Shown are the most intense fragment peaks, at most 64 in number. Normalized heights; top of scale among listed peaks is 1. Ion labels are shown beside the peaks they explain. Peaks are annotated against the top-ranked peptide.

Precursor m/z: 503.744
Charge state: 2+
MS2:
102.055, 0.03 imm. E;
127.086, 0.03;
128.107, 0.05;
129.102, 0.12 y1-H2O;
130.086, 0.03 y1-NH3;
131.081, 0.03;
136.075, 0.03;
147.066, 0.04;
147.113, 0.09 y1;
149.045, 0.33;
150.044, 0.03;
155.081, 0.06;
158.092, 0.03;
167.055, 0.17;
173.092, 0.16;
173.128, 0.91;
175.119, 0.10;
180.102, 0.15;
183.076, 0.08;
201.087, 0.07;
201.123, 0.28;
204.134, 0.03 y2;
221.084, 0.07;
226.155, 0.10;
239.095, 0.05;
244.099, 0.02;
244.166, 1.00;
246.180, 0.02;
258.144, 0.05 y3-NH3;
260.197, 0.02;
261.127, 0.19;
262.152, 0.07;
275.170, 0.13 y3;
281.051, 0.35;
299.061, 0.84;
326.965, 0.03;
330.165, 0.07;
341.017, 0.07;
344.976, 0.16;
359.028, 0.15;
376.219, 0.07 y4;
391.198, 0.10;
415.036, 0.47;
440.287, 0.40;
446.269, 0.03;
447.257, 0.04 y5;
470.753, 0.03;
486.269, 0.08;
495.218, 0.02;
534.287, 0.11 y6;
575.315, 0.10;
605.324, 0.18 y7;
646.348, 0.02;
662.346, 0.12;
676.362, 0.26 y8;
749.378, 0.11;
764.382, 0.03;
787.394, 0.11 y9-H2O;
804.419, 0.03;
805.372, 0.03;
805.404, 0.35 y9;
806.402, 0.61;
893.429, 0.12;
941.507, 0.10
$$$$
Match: SNEAASATAGK (0.90)
PTMs: none
Calculated monoisotopic mass: 1005.4727 Da
Bonds covered: 9 of 10
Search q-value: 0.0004
From protein: Nuclear-pore anchor-like (LOC107761488, A0A1S3X5S0)
Measured neutral mass: 1005.473 Da
Order not fixed by the main ion series: S1-N2

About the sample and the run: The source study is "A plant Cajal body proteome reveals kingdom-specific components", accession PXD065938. Sample species: Nicotiana benthamiana. The sample: material: leaf nuclear fractions and isolated Cajal bodies; extract: fluorescence-activated sorted nuclei and particles, crosslink reversed; method: label-free, Orbitrap Exploris 480, top20 HCD; pooled peak list. Proteolysis was carried out with trypsin. Fragments with a clear isotope pattern were recalculated as singly charged ions.